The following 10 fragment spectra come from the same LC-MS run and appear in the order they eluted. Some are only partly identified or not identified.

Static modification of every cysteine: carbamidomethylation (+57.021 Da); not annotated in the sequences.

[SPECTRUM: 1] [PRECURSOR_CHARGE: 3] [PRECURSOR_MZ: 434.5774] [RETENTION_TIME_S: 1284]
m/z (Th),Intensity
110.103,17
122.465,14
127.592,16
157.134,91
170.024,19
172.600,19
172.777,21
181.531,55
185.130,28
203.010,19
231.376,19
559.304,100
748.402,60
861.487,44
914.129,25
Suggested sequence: ALGAQIEKTTNR (0.90)
Formula: C54H96N18O19 | Explained intensity: 59% | Cleavages seen: 3 of 11 | Measured neutral mass: 1300.710 Da | Order not fixed by the main ion series: A1-L2, G3-Q5, E7-R12
Peak labels:
748.402,y6
861.487,y7
559.304,y10(2+)
185.130,b2
157.134,a2

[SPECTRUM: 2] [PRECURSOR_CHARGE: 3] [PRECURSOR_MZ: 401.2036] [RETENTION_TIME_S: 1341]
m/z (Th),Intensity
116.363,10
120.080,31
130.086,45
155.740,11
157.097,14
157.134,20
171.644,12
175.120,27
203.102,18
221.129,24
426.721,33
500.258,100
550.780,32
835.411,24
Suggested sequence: TTFTREGSFR (0.90)
Formula: C52H80N16O17 | Explained intensity: 66% | Cleavages seen: 4 of 9 | Measured neutral mass: 1200.589 Da | Order not fixed by the main ion series: T4-F9
Peak labels:
175.120,y1
426.721,y7(2+)
500.258,y8(2+)
550.780,y9(2+)
203.102,b2
835.411,y7-NH3
120.080,Imm-F

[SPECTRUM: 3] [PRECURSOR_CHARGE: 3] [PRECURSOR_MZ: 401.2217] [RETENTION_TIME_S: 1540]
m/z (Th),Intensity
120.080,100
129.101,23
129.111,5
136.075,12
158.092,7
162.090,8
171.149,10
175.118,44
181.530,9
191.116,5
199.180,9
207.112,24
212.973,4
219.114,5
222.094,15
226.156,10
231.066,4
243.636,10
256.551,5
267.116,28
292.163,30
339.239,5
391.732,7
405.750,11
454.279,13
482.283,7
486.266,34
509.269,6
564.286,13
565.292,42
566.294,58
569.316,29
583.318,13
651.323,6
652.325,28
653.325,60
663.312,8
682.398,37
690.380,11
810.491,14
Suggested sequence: MYPKLSGLHR (0.99)
Formula: C54H88N16O13S | Explained intensity: 27% | Cleavages seen: 6 of 9 | Measured neutral mass: 1200.643 Da | Order not fixed by the main ion series: M1-Y2, G7-H9
Peak labels:
175.118,y1
482.283,y4
569.316,y5
682.398,y6
810.491,y7
405.750,y7(2+)
454.279,y8(2+)
158.092,y1-NH3
267.116,a2
339.239,internal PKL
136.075,Imm-Y

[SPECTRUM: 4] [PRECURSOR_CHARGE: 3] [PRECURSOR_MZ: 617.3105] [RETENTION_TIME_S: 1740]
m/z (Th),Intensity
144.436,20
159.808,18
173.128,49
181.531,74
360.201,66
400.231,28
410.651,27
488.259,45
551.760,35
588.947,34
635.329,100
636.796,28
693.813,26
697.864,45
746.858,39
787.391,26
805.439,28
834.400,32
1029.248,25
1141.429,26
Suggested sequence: TVKHFSTEDGIFQGQR (0.90)
Formula: C81H124N24O26 | Explained intensity: 42% | Cleavages seen: 5 of 15 | Measured neutral mass: 1848.910 Da | Order not fixed by the main ion series: T1-D9, G14-R16
Peak labels:
360.201,y3
488.259,y4
635.329,y5
805.439,y7
551.760,b10(2+)
173.128,a2

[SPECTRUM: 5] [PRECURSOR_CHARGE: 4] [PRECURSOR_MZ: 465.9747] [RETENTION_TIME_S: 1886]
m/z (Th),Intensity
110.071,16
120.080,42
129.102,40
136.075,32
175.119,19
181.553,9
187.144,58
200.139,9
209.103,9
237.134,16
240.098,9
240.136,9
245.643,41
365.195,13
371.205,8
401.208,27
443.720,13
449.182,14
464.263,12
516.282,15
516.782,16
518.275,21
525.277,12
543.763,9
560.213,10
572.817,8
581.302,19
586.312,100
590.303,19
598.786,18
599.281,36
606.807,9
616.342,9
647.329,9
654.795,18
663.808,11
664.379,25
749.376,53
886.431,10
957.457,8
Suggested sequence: AKGGGFEQEAHYPQWR (0.99)
Formula: C84H117N25O24 | Explained intensity: 51% | Cleavages seen: 9 of 15 | Measured neutral mass: 1859.870 Da | Order not fixed by the main ion series: A1-K2, E7-Q8, P13-W15
Peak labels:
175.119,y1
586.312,y4
749.376,y5
886.431,y6
443.720,y6(2+)
957.457,y7
543.763,y8(2+)
200.139,b2
371.205,b5
518.275,b6
598.786,y9-H2O(2+)
599.281,y9-NH3(2+)
663.808,y10-NH3(2+)
240.136,b3-NH3
120.080,b3-H2O(2+)
209.103,internal AH
110.071,Imm-H
136.075,Imm-Y

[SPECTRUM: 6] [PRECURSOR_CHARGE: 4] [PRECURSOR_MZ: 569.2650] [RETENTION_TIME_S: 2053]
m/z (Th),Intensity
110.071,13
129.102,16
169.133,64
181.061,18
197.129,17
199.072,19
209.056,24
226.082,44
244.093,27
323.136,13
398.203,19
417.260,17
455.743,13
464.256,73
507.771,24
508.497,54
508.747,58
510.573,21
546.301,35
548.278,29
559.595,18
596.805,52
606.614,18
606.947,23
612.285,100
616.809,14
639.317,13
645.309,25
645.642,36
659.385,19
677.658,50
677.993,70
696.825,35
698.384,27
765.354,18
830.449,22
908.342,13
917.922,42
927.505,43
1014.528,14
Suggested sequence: ENPVGTFHCSMSPGNLEKNR (0.99)
Formula: C94H148N30O32S2 | Explained intensity: 78% | Cleavages seen: 13 of 19 | Measured neutral mass: 2273.031 Da | Order not fixed by the main ion series: E1-N2, G5-T6, S10-M11, G14-N15, K18-R20
Peak labels:
417.260,y3
546.301,y4
659.385,y5
830.449,y7
927.505,y8
464.256,y8(2+)
1014.528,y9
507.771,y9(2+)
616.809,y11(2+)
696.825,y12(2+)
765.354,y13(2+)
510.573,y13(3+)
559.595,y14(3+)
917.922,y16(2+)
612.285,y16(3+)
645.309,y17(3+)
677.658,y18(3+)
508.497,y18(4+)
244.093,b2
455.743,y8-NH3(2+)
226.082,b2-H2O
323.136,b3-H2O
169.133,internal PV-CO
197.129,internal PV
110.071,Imm-H
508.747,y18(4+) iso1
645.642,y17(3+) iso1
677.993,y18(3+) iso1

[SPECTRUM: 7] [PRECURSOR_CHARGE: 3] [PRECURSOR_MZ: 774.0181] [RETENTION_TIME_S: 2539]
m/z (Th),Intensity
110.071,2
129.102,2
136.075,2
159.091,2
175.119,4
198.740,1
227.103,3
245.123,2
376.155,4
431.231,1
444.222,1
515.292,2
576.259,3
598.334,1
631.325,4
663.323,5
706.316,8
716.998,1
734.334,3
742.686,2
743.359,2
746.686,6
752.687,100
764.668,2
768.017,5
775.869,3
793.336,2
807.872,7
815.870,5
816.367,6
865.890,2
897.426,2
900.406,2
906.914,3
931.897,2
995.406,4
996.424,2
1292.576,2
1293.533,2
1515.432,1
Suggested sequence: [+42.0106]-SSARFDSSDRSAWYM[+15.9949]GPVSR (0.90)
Formula: C98H146N30O34S | Explained intensity: 74% | Cleavages seen: 8 of 19 | Measured neutral mass: 2319.032 Da | Order not fixed by the main ion series: S1-R4, F5-D6, S8-D9, S11-M15, P17-S19
Peak labels:
175.119,y1
515.292,y5
663.323,y11(2+)
807.872,y14(2+)
444.222,b4
706.316,b6
793.336,b7
995.406,b9
576.259,b10(2+)
931.897,b16(2+)
245.123,y2-NH3
598.334,y6-CH4SO
631.325,y11-CH4SO(2+)
775.869,y14-CH4SO(2+)
752.687,prec-CH4SO(3+)
768.017,prec-H2O(3+)
136.075,Imm-Y
159.091,Imm-W

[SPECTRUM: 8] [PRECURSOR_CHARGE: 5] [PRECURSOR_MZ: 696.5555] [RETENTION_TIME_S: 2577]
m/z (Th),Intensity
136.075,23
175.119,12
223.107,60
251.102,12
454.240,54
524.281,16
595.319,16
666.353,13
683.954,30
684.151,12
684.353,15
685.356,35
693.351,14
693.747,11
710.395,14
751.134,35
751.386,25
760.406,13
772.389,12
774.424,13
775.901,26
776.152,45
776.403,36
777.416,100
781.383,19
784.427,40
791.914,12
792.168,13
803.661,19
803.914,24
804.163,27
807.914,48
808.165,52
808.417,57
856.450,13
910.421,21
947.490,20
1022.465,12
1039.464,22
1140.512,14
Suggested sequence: SYQVICRDEKTQM[+15.9949]IYQQHQSWLRPVLR (0.60)
Measured neutral mass: 3477.741 Da
Peak labels:
175.119,y1
710.395,y11(2+)
774.424,y12(2+)
251.102,b2
1022.465,b8
223.107,a2
136.075,Imm-Y

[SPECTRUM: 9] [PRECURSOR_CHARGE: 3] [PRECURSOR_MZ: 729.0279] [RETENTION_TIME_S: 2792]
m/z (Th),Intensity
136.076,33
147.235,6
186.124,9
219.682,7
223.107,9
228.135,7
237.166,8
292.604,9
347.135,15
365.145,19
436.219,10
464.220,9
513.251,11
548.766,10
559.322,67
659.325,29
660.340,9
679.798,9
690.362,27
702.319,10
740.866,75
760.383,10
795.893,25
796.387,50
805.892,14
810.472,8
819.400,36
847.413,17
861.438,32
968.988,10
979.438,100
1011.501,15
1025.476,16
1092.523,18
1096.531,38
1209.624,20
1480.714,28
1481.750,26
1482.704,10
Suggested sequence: YSNVIQPSSFSKSTPWGGSR (0.90)
Formula: C97H145N27O31 | Explained intensity: 46% | Cleavages seen: 8 of 19 | Measured neutral mass: 2184.062 Da | Order not fixed by the main ion series: S2-N3, I5-Q6, P7-S9, F10-K12, P15-R20
Peak labels:
659.325,y6
760.383,y7
847.413,y8
1209.624,y11
1480.714,y14
740.866,y14(2+)
861.438,y16(2+)
1011.501,y19(2+)
365.145,b3
464.220,b4
795.893,y15-H2O(2+)
796.387,y15-NH3(2+)
347.135,b3-H2O
223.107,a2
436.219,a4
136.076,Imm-Y
Likely interfering peptide: LNEKNPDVDAICEMPSLSR/3 at m/z 730.02, with b2 228.135, y5 559.322, y6 690.362, y8 979.438, y9 1092.523, b10 1096.531

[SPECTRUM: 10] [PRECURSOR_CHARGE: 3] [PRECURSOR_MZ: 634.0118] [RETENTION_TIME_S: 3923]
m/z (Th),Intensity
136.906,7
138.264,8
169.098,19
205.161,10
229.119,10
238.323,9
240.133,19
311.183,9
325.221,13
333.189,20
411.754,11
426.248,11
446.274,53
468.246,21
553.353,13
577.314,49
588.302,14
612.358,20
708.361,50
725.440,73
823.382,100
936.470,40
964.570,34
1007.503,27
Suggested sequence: LPKMVGVPAALDMMLTGR (0.99)
Formula: C83H146N22O22S3 | Explained intensity: 88% | Cleavages seen: 9 of 17 | Measured neutral mass: 1899.014 Da | Order not fixed by the main ion series: L1-V7, T16-R18
Peak labels:
333.189,y3
446.274,y4
577.314,y5
708.361,y6
823.382,y7
936.470,y8
1007.503,y9
588.302,y11(2+)
725.440,b7
411.754,b8(2+)
964.570,b10
169.098,internal PA
229.119,internal LD
240.133,internal PAA
468.246,internal PAALD
612.358,internal PKMVGV

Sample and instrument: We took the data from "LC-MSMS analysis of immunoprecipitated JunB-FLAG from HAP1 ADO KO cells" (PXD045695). Material from Homo sapiens was analysed. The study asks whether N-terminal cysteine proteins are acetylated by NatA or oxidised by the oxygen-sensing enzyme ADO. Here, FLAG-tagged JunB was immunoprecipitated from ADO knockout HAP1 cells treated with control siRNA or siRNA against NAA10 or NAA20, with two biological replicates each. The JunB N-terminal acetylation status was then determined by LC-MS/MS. Proteins were digested with trypsin. MS/MS on Orbitrap Eclipse, fragmentation by HCD.